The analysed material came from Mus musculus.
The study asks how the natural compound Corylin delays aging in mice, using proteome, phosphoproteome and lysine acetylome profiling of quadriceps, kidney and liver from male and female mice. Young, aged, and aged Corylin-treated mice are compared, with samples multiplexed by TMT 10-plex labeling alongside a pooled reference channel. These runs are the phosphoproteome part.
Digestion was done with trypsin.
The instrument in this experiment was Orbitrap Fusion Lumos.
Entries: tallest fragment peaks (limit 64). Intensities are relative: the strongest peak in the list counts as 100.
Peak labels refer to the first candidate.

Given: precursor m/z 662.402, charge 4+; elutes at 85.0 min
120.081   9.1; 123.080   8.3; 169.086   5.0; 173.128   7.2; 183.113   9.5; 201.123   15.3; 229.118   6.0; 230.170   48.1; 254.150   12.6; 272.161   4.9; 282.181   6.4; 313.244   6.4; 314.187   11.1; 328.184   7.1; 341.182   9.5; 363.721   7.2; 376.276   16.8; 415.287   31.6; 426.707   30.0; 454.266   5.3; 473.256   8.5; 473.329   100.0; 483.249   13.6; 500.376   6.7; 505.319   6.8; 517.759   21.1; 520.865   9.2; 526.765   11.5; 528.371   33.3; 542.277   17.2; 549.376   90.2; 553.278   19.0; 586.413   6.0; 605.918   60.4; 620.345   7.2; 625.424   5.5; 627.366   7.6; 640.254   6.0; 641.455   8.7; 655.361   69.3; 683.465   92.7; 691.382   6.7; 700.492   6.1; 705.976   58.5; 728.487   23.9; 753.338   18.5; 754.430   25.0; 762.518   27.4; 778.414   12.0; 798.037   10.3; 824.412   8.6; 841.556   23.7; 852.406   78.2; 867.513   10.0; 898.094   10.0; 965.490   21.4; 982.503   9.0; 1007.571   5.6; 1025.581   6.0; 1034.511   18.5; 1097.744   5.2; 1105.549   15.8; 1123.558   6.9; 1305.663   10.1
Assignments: 376.276 y1 +K[TMT6plex], 473.329 y2 +P, 586.413 y3 +L, 683.465 y4 +P, 520.865 y5^2 +K[TMT6plex], 1097.744 y6 +G, 549.376 y6^2, 605.918 y7^2 +L, 705.976 y9^2 +SI, 762.518 y10^2 +I, 798.037 y11^2 +A, 841.556 y12^2 +S, 898.094 y13^2 +L, 473.256 b3 +[TMT6plex]-AGD, 640.254 b4 +S[Phospho], 753.338 b5 +I, 852.406 b6 +V, 965.490 b7 +L, 1123.558 b9 +SA, 542.277 b4-H3PO4, 655.361 b5-H3PO4, 754.430 b6-H3PO4, 867.513 b7-H3PO4, 1034.511 b8-H2O, 1025.581 b9-H3PO4, 1105.549 b9-H2O, 1305.663 b11-H2O, 824.412 a6, 173.128 int. LS-CO, 183.113 int. LS-H2O, 201.123 int. LS, 254.150 int. LSA-H2O, 272.161 int. LSA, 415.287 int. GK[TMT6plex], 528.371 int. LGK[TMT6plex], 625.424 int. LGK[TMT6plex]P, 641.455 int. ILGK[TMT6plex], 230.170 cleaved tag
Best match: [TMT6plex]-AGDS[Phospho]IVLSAISILGK[TMT6plex]PLPK[TMT6plex] (99%)
PTMs: a TMT 6/10/11-plex tag on the N-terminus, phosphorylation on S4, a TMT 6/10/11-plex tag on K15 and a TMT 6/10/11-plex tag on K19
Molecular formula: C110[13C]12H212N24[15N]3O34P
Calculated monoisotopic mass: 2645.5741 Da
Bond coverage: 15 of 18
From protein: Titin (Ttn, A2ASS6)
Location: 22181-22199
Taxon: Mus musculus
Measured neutral mass: 2645.579 Da